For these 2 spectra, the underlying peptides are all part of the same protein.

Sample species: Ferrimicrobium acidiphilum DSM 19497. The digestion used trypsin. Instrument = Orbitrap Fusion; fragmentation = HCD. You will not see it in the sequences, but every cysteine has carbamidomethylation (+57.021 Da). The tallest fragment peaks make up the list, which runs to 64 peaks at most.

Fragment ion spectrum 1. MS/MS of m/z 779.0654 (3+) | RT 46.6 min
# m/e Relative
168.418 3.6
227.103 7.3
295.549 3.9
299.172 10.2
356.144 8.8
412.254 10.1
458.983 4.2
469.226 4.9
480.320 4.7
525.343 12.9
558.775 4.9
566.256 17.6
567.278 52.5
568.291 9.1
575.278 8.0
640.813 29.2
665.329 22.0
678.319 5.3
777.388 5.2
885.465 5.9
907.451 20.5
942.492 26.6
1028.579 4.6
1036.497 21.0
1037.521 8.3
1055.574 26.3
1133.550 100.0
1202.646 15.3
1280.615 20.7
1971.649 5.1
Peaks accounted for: y_4 = 566.256; y_5 +V = 665.329; y_7 +EL = 907.451; y_8 +E = 1036.497; y_9 +P = 1133.550; y_9(2+) = 567.278; y_10 +F = 1280.615; y_10(2+) = 640.813; b_3 +LGQ = 299.172; b_4 +I = 412.254; b_5 +I = 525.343; b_9 = 885.465; b_10 +G = 942.492; b_11 +I = 1055.574; b_12 +F = 1202.646; PE internal = 227.103; PEE internal = 356.144
Top hit: LGQIISSGEGIFPEELVDEFR
Estimated confidence: 99%
Runners-up: none found

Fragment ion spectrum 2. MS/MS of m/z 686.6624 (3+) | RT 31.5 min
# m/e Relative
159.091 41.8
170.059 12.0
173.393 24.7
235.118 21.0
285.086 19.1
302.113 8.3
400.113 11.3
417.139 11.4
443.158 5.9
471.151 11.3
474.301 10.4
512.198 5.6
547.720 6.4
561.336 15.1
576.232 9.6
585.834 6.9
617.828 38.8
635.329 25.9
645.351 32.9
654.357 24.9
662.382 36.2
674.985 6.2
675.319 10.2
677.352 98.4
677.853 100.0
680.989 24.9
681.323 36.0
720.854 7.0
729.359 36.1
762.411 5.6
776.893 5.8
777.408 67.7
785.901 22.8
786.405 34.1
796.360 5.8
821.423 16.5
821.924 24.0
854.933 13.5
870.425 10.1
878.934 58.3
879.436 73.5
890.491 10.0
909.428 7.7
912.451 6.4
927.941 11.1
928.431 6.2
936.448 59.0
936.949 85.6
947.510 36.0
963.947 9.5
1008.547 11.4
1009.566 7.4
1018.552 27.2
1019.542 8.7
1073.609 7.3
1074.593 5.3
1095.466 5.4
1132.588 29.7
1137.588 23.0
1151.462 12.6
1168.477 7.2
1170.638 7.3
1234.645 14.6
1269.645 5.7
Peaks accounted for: y_4 = 474.301; y_5 +S = 561.336; y_6 +T = 662.382; y_7 +D = 777.408; y_8 +I = 890.491; y_9 +G = 947.510; y_10 +A = 1018.552; y_11 +N = 1132.588; y_12 +H = 1269.645; y_12(2+) = 635.329; y_14(2+) +GM = 729.359; y_15(2+) +L = 785.901; y_16(2+) +A = 821.423; y_17(2+) +D = 878.934; y_18(2+) +D = 936.448; b_2 +WD = 302.113; b_3 +D = 417.139; b_11 = 1168.477; y_6-NH3 = 645.351; y_14-NH3(2+) = 720.854; y_15-H2O(2+) = 776.893; y_17-NH3(2+) = 870.425; y_18-NH3(2+) = 927.941; b_9-NH3(2+) = 512.198; b_10-NH3(2+) = 547.720; b_11-NH3 = 1151.462; b_11-NH3(2+) = 576.232; prec-NH3(3+) = 680.989; imm W = 159.091; prec-NH3(3+) iso1 = 681.323; y_15(2+) iso1 = 786.405; y_16(2+) iso1 = 821.924; y_17(2+) iso1 = 879.436; y_18(2+) iso1 = 936.949
Top hit: WDDALGMHNAGIDTSTVVR
Estimated confidence: 99%
Runners-up: none found

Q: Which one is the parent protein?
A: ABC1 atypical kinase-like domain-containing protein (ubiB1, A0A0D8FSK2).

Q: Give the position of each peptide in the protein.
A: LGQIISSGEGIFPEELVDEFR (118-138), WDDALGMHNAGIDTSTVVR (298-316).

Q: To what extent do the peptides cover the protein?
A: Sequence coverage: 40/542 residues, 7%.